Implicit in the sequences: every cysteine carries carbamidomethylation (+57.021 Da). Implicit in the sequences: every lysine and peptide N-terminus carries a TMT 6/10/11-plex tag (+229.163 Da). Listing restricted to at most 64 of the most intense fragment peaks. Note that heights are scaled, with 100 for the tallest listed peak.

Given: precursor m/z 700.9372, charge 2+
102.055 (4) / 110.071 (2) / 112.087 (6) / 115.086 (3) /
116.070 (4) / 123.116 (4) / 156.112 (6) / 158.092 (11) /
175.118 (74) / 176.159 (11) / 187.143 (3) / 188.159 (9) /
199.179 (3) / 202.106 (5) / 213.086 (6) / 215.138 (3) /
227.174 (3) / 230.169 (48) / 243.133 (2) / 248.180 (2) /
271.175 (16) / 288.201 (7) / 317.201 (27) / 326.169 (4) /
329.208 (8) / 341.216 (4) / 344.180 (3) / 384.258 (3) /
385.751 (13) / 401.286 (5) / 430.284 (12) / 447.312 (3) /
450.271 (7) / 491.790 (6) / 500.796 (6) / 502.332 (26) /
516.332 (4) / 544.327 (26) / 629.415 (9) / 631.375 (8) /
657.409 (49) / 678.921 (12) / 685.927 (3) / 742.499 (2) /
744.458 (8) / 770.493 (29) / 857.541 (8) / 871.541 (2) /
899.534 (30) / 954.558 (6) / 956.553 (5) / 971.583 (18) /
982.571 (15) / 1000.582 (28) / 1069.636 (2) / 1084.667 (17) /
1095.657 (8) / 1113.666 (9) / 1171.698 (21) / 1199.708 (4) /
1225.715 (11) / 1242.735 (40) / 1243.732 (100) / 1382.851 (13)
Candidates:
1. SLNLIETLLR | 0.99
PTMs: only the fixed ones
Elemental formula: C60[13C]4H114N15[15N]O18
Monoisotopic mass: 1399.8602 Da
Explained intensity: 64%
Bonds covered: 9 of 9
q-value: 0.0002
Protein match: CCR4-NOT transcription complex subunit 1 (NEMVEDRAFT_v1g90783, A7RRG5)
Residues: 448-457
Organism: Nematostella vectensis
Precursor neutral mass: 1399.860 Da
Order not shown by the fragments: none
Identified fragments:
Imm-E	102.055
Imm-R-NH3	112.087
y1-NH3	158.092
y1	175.118
internal TL-CO	187.143
internal LI-CO	199.179
internal TL	215.138
internal LI	227.174
tag ion	230.169
internal IE	243.133
y2-NH3	271.175
y2	288.201
b1	317.201
internal IET-H2O	326.169
internal LNL	341.216
internal IET	344.180
y3-NH3	384.258
y3	401.286
b2	430.284
y4	502.332
a3	516.332
b3	544.327
a4	629.415
y5	631.375
b4	657.409
a5	742.499
y6	744.458
b5	770.493
y7	857.541
a6	871.541
b6	899.534
y8-NH3	954.558
y8	971.583
b7-H2O	982.571
b7	1000.582
y9	1084.667
b8-H2O	1095.657
b8	1113.666

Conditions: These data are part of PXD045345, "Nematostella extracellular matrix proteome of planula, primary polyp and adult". The sample analysed here came from Nematostella vectensis. Enzymatic digestion was performed using trypsin. For these measurements the instrument was Q Exactive.